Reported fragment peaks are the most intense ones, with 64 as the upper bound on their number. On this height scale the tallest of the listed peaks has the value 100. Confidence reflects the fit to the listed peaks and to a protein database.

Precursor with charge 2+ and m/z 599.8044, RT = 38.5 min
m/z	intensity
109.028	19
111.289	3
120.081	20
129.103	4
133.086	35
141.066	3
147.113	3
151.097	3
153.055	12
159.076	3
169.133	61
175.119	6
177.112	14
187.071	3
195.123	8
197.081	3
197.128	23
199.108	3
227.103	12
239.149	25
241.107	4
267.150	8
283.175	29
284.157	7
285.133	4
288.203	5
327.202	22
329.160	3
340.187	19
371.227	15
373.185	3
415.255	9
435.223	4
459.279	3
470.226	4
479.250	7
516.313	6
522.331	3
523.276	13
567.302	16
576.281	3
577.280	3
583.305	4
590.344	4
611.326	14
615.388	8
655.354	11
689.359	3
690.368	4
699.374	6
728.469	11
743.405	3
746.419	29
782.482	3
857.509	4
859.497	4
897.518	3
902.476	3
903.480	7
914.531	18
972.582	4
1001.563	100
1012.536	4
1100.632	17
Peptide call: ADDDFLYVLK (90%)
Mods: none
Monoisotopic mass: 1197.5918 Da
Mass error: +2.1 ppm
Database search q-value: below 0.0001
Protein: HipA-like kinase domain-containing protein (Celly_1109, F0RFJ0)
Residues: 30-39
Species: Cellulophaga lytica
Peak identities:
| m/z | ion |
|---|---|
| 147.113 | y1 |
| 522.331 | y4 |
| 782.482 | y6 |
| 897.518 | y7 |
| 1012.536 | y8 |
| 187.071 | b2 |
| 129.103 | y1-H2O |
| 159.076 | a2 |
| 120.081 | imm. F |

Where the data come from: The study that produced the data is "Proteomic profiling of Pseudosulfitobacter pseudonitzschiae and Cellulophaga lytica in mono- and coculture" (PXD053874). Organisms in this study: Cellulophaga lytica and Pseudosulfitobacter pseudonitzschiae. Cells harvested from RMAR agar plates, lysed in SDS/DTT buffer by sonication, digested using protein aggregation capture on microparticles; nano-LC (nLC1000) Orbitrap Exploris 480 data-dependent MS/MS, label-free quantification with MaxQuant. Sample conditions: material: cells from agar colonies; medium: RMAR agar (1.2% agar). The digest was prepared with trypsin. Instrument: Orbitrap Exploris 480; fragmentation: HCD.